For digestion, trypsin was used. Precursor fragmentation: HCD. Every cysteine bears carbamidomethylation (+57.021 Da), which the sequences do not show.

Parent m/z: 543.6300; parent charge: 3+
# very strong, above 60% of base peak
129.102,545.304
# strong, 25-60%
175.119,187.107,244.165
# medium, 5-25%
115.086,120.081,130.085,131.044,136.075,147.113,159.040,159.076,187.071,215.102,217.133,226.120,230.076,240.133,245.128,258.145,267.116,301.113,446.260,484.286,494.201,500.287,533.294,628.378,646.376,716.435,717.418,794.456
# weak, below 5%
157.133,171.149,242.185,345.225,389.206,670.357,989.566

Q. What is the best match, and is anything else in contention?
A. (carb)-DAALKQLEALEKEK 90%

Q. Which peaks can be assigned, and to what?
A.
  129.102 y1-H2O
  147.113 y1
  230.076 b2
  131.044 a1
  130.085 y1-NH3
  533.294 y4
  717.418 y6
  258.145 y2-H2O
  301.113 b3
  646.376 y5
  159.040 b1
  670.357 b6

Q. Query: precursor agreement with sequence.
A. The calculated m/z equals 543.6333; accordingly, the error equals -6.1 ppm.

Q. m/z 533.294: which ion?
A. At m/z 533.294 the ion is y4, which denotes the last 4 residues (EKEK), charge 1+.

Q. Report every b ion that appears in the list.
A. b1, b2, b3 and b6.